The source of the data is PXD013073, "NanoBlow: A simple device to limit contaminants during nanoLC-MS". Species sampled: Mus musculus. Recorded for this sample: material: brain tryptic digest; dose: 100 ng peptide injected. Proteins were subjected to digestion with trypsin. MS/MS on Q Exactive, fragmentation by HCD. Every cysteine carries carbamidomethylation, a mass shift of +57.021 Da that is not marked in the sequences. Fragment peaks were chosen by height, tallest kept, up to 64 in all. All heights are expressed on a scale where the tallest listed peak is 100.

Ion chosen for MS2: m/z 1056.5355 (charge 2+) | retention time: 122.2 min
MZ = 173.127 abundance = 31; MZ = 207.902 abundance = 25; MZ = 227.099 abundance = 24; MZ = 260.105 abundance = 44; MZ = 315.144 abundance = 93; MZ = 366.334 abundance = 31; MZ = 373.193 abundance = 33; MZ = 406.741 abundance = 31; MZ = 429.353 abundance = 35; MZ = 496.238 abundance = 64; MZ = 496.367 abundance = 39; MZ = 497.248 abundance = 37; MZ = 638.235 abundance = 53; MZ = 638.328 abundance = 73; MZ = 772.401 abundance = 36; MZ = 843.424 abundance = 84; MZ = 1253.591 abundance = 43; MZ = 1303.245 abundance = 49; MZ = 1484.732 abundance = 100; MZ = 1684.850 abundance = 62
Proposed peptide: WAGLSIGQDIEVALYSFDK, probability 90%
Elemental formula: C98H146N22O30; Calculated mass: 2111.0575 Da; Mass error: -0.5 ppm; Share of listed intensity explained: 48%; Bond coverage: 6 of 18; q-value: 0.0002; Protein match: Vesicle-fusing ATPase (Nsf, P46460); Protein positions: 69-87; Precursor neutral mass: 2111.056 Da
What each peak is: 496.238 -> y4, 772.401 -> y6, 843.424 -> y7, 1484.732 -> y13, 1684.850 -> y15, 315.144 -> b3, 497.248 -> b5-H2O